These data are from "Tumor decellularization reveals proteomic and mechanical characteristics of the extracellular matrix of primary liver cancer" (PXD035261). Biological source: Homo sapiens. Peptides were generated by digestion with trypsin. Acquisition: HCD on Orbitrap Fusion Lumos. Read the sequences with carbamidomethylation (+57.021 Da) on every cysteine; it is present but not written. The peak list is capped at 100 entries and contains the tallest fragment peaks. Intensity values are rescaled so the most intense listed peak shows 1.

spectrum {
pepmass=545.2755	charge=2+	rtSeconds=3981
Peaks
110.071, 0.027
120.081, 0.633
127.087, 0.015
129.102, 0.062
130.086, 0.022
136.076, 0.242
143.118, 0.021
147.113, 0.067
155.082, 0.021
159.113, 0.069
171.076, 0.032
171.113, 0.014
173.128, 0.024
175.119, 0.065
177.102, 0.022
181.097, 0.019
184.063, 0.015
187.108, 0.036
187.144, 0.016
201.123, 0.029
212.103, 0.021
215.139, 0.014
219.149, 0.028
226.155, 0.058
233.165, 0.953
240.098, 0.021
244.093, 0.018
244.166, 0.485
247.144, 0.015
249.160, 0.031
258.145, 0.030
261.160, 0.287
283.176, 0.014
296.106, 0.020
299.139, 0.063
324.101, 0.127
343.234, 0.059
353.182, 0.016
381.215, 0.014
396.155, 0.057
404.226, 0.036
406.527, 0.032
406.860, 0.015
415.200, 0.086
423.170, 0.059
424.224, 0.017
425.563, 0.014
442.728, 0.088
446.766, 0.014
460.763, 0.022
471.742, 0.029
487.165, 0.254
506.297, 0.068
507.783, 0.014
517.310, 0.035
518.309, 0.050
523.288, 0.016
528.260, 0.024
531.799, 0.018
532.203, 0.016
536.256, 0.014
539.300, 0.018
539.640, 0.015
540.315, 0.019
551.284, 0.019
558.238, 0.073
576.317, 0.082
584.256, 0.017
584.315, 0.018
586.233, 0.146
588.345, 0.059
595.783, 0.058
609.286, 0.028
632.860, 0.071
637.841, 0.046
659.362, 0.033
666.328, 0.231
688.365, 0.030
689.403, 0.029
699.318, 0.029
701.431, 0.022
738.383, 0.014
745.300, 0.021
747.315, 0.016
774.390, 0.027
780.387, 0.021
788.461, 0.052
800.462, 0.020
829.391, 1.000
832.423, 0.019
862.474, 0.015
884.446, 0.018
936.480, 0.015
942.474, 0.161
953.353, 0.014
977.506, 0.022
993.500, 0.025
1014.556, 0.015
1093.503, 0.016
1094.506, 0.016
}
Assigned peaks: 829.391 y6; 233.165 a2; 120.081 immonium F; 244.166 y2; 261.160 b2; 487.165 int YCY; 136.076 immonium Y; 666.328 y5; 942.474 y7; 586.233 int YCYV; 324.101 int YC; 415.200 y6++; 506.297 y4; 147.113 y1; 129.102 y1-H2O; 423.170 int CYV; 343.234 y3; 226.155 y2-H2O; 471.742 y7++; 130.086 y1-NH3; 296.106 int YC-CO; 584.256 b4; 424.224 b3; 747.315 b5
Proposed sequence: FLYCYVPK, probability 99%
Modifications: only the fixed ones
Mass error: -0.0 ppm
Share of listed intensity explained: 70%
Cleavages seen: 7 of 7
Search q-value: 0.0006
Protein: Carbohydrate sulfotransferase 14 (CHST14, Q8NCH0)
Organism: Homo sapiens
Measured neutral mass: 1088.536 Da
Residues the ladder does not order: none